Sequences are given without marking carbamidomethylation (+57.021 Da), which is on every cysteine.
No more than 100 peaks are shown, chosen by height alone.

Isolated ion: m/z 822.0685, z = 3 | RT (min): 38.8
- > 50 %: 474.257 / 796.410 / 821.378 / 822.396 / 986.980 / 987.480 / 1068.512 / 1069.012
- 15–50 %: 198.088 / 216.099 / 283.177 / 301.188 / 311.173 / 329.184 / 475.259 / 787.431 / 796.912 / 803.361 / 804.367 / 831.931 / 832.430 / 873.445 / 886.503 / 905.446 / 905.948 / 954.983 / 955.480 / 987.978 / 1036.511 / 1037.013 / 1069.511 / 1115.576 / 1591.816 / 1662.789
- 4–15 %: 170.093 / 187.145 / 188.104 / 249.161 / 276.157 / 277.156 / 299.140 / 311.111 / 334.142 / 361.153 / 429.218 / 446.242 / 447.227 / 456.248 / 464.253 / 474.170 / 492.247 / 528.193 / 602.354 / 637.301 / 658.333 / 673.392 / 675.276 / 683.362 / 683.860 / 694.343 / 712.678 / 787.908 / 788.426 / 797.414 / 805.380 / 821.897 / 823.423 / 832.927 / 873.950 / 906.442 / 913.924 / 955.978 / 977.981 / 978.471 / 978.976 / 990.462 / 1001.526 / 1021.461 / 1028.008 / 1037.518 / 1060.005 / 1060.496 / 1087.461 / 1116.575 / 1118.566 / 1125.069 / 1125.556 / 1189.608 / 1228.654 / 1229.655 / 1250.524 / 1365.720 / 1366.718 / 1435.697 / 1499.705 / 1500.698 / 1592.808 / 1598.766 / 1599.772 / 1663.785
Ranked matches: {"GGTLYYM(ox)APEHLNDVNAKPTEK": "99%"}
Modified residues: oxidation on M7
Precursor error: +3.9 ppm
Protein match: Receptor-interacting serine/threonine-protein kinase 1 (RIPK1, Q13546)
Peak assignments: 276.157 = y2 | 474.257 = y4 | 602.354 = y5 | 673.392 = y6 | 787.431 = y7 | 886.503 = y8 | 1001.526 = y9 | 1115.576 = y10 | 1228.654 = y11 | 1365.720 = y12 | 683.362 = y12++ | 1591.816 = y14 | 796.410 = y14++ | 831.931 = y15++ | 905.446 = y16++ | 986.980 = y17++ | 1068.512 = y18++ | 216.099 = b3 | 329.184 = b4 | 492.247 = b5 | 456.248 = y4-H2O | 873.445 = y16-CH4SO++ | 954.983 = y17-CH4SO++ | 977.981 = y17-H2O++ | 978.471 = y17-NH3++ | 1036.511 = y18-CH4SO++ | 1060.005 = y18-NH3++ | 198.088 = b3-H2O | 311.173 = b4-H2O | 637.301 = b6-H2O | 906.442 = b9-CH4SO | 188.104 = a3 | 301.188 = a4 | 464.253 = a5 | 249.161 = int(LY-CO) | 277.156 = int(LY) | 474.170 = int(YYM(ox)) | 475.259 = y4 M+1 | 683.860 = y12++ M+1 | 796.912 = y14++ M+1 | 797.414 = y14++ M+2 | 832.430 = y15++ M+1 | 832.927 = y15++ M+2 | 873.950 = y16-CH4SO++ M+1 | 905.948 = y16++ M+1 | 955.480 = y17-CH4SO++ M+1 | 955.978 = y17-CH4SO++ M+2 | 978.976 = y17-NH3++ M+1 | 987.480 = y17++ M+1 | 987.978 = y17++ M+2 | 1037.013 = y18-CH4SO++ M+1 | 1037.518 = y18-CH4SO++ M+2 | 1069.012 = y18++ M+1 | 1069.511 = y18++ M+2 | 1116.575 = y10 M+1 | 1229.655 = y11 M+1 | 1366.718 = y12 M+1 | 1592.808 = y14 M+1

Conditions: Sampled organism(s): Homo sapiens. Sample conditions: strain: HEK293T; material: cells; genotype: overexpression of Flag-tagged human RIPK1; treatment: anti-Flag pull-down of Flag-RIPK1; extract: anti-Flag immunoprecipitate, in-gel tryptic digest. Enzymatic digestion was performed using trypsin. Fragmentation: HCD; instrument: Orbitrap Fusion.